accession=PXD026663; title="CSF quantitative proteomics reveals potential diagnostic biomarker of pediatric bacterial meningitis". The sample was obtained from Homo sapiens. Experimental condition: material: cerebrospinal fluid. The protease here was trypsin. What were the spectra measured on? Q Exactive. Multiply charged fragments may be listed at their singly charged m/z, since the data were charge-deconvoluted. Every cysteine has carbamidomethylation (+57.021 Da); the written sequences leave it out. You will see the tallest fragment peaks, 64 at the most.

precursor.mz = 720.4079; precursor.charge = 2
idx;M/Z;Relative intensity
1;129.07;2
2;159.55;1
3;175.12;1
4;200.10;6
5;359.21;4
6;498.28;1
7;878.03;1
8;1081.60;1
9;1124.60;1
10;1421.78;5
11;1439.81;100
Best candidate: GAAVSNNIVVRPSR
Estimated confidence: highly likely, 90%
Mods: none
Precursor error: +0.5 ppm
Share of listed intensity explained: 94%
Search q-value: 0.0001
Source protein: Neuronal cell adhesion molecule (NRCAM, Q92823)
Position in protein: 130-143
Species: Homo sapiens
Observed mass: 1438.801 Da
Order not fixed by the main ion series: G1-A2, V4-R11, P12-S13
Fragment ions:
y1: 175.12
y3: 359.21
b2: 129.07
b3: 200.10
b11: 1081.60
y4-NH3: 498.28
y10-NH3: 1124.60
p: 1439.81